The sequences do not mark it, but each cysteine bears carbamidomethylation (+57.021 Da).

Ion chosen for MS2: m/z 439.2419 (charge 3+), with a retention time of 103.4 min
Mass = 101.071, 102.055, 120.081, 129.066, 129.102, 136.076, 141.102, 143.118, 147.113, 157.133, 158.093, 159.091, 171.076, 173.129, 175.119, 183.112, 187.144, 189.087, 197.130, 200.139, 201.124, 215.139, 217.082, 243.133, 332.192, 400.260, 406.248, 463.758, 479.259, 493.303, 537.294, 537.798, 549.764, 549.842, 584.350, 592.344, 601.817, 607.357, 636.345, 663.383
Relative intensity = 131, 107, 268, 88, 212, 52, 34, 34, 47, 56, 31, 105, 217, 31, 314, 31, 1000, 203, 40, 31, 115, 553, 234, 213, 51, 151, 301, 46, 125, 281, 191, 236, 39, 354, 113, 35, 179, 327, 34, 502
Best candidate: LEFDARPGALAR
Confidence: 0.99
Formula: C58H94N18O17 | Mass error: -0.4 ppm | Bond coverage: 6 of 11 | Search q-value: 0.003 | Protein: methionine adenosyltransferase (AMS1, B8BY55) | Residues: 387-398 | Neutral mass: 1314.704 Da
Assigned peaks: 102.055 imm E, 120.081 imm F, 158.093 y1-NH3, 175.119 y1, 215.139 a2, 243.133 b2, 406.248 y8(2+), 463.758 y9(2+), 537.294 y10(2+), 537.798 y10(2+) iso1, 584.350 y6, 601.817 y11(2+)

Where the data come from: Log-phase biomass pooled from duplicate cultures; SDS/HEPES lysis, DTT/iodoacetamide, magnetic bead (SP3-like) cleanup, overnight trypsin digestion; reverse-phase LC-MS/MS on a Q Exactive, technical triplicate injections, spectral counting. The sample: organism: Thalassiosira pseudonana; strain: CCMP1335; material: whole cells; treatment: zinc added (no cobalt); time: log phase; medium: EDTA-buffered trace metal seawater medium. For digestion, trypsin was used. Note that the instrument was Q Exactive.